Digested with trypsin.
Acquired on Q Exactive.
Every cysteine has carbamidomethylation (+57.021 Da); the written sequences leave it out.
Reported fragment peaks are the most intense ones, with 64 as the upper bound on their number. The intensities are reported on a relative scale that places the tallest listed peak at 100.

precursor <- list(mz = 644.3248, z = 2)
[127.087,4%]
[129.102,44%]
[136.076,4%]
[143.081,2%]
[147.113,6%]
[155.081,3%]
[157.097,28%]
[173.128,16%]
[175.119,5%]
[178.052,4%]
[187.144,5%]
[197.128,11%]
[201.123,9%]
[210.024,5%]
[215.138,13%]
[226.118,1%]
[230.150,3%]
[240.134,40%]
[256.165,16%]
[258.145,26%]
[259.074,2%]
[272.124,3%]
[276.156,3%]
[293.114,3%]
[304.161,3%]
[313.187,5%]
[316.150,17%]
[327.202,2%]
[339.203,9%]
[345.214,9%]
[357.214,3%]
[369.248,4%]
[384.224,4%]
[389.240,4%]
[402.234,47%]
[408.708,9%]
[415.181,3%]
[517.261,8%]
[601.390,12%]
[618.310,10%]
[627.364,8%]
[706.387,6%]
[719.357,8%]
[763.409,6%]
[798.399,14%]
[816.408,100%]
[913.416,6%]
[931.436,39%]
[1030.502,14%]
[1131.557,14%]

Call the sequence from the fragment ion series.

The precursor has m/z 644.3248 and charge 2+, which gives a neutral mass of 1286.635 Da.

The y ions, taken from the C-terminus, build up from water plus a proton (19.018):
y1 147.113: +128.095 = K
y3 345.214: +198.101 = a mass that would fit P + T
y4 402.234: +57.020 = G
y5 517.261: +115.027 = D
y6 618.310: +101.049 = T
y7 719.357: +101.047 = T
y8 816.408: +97.051 = P
y9 931.436: +115.028 = D
y10 1030.502: +99.066 = V
y11 1131.557: +101.055 = T
From the last y ion to the intact peptide (MH+): 156.09 = a mass that would fit R, or G + V

Beginning at a proton (1.007), read the b ions from the N-terminus:
b 157.097: +156.090 = a mass that would fit R, or G + V
b 258.145: +101.048 = T
b 357.214: +99.069 = V

Reading, N- to C-terminus: <156.090>TVDPTTDG<198.101>K (unresolved stretches are given as masses).

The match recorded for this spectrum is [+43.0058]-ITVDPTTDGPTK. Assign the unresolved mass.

The gap of 156.090 is [+43.0058]-I, calculated 156.090.
The gap of 198.101 is PT, calculated 198.100.
The peptide's calculated mass is 1286.635 Da.

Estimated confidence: 90%
Identified fragments:
| m/z | ion |
|---|---|
| 816.41 | y8 |
| 402.23 | y4 |
| 129.10 | a1 |
| 240.13 | b2-H2O |
| 931.44 | y9 |
| 157.10 | b1 |
| 258.15 | b2 |
| 316.15 | internal TVD |
| 173.13 | internal TV-CO |
| 798.40 | y8-H2O |
| 1131.56 | y11 |
| 1030.50 | y10 |
| 618.31 | y6 |
| 408.71 | y8++ |
| 339.20 | b3-H2O |
| 201.12 | internal TV |
| 345.21 | y3 |
| 517.26 | y5 |
| 719.36 | y7 |
| 147.11 | y1 |
| 127.09 | internal GP-CO |
| 384.22 | y4-H2O |
| 415.18 | internal DPTT |
| 230.15 | a2 |
| 357.21 | b3 |
| 155.08 | internal GP |
| 327.20 | y3-H2O |